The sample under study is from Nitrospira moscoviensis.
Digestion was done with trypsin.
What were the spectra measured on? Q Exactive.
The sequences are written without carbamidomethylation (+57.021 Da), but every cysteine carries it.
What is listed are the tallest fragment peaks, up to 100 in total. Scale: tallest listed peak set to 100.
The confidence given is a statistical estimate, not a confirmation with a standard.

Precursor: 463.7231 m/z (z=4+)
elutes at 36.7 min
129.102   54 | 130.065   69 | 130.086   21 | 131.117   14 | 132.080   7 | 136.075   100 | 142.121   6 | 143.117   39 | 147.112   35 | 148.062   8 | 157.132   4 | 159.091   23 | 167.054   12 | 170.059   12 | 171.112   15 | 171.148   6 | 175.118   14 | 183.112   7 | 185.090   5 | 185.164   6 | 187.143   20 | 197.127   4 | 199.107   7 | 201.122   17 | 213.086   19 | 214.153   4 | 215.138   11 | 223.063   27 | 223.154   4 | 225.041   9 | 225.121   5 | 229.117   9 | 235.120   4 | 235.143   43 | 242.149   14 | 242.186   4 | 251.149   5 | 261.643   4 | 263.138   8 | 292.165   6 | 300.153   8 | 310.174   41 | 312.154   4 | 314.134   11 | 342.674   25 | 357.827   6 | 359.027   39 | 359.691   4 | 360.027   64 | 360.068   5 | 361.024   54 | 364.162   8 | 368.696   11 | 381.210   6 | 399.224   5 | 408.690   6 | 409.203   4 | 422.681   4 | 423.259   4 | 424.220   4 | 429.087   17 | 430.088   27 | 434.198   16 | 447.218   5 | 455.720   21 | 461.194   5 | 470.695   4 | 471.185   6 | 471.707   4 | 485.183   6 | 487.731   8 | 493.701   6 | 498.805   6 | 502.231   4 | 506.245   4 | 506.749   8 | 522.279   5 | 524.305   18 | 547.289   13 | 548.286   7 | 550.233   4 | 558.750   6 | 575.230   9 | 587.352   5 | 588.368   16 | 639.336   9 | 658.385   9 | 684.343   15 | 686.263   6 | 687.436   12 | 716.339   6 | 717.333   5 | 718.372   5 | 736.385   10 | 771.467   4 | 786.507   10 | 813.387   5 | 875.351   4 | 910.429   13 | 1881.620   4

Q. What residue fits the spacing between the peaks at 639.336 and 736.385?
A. A residue mass of 97.053, that of proline (P), matches the observed gap of 97.049.

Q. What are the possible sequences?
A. IQGEHHNWNPDTIYK 0.99

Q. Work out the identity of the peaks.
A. 129.102 y1-18; 130.086 y1-17; 136.075 Imm-Y; 147.112 y1; 159.091 Imm-W; 214.153 a2; 225.121 b2-17; 242.149 b2; 292.165 y2-18; 310.174 y2; 314.134 internal PDT; 359.691 y6-18^2; 368.696 y6^2; 408.690 b7^2; 423.259 y3; 524.305 y4; 550.233 b9-17^2; 558.750 b9^2; 639.336 y5; 718.372 y6-18; 736.385 y6